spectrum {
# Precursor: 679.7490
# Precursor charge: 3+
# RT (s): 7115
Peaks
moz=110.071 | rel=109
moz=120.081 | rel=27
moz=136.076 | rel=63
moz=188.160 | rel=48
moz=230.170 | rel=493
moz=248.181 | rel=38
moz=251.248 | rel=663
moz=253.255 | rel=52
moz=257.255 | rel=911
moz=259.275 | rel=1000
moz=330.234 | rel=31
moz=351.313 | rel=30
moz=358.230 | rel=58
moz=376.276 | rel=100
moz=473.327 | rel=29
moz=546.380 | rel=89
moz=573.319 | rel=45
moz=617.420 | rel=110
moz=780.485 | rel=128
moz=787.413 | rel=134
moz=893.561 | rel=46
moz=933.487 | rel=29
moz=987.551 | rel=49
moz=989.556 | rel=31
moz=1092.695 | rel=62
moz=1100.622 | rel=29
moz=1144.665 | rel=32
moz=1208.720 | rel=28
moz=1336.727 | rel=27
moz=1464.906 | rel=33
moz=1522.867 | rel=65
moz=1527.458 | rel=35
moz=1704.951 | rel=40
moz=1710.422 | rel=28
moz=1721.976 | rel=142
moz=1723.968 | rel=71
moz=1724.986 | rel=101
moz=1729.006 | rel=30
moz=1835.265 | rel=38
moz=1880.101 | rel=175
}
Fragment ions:
ion	m/z
y1 +K[TMT6plex]	376.276
y3 +GL	546.380
y4 +A	617.420
y5 +Y	780.485
y6 +L	893.561
y9 +VDK[TMT6plex]	1464.906
b1 +[TMT6plex]-Q	358.230
b3 +SQ	573.319
b5 +VD	787.413
b6 +K[TMT6plex]	1144.665
a1	330.234
immonium Y	136.076
cleaved tag	230.170
Top hit: [TMT6plex]-QSQVDK[TMT6plex]LYAGLK[TMT6plex]
Estimated confidence: near certain
Precursor error: +0.6 ppm
Share of listed intensity explained: 26%
Bond coverage: 8 of 11
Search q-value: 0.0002
Neutral mass: 2036.225 Da
Order not fixed by the main ion series: S2-Q3, V4-D5, G10-L11

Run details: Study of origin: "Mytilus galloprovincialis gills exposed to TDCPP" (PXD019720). The material is from Mytilus galloprovincialis. Recorded for this sample: run type: fraction series; material: gills; mixed conditions: control, solvent control (acetone) and TDCPP 10 µg/L at 7 and 28 days; extract: high pH reversed-phase peptide fraction; fraction: fraction 7. Digest: trypsin. The measurements were made on LTQ Orbitrap Elite.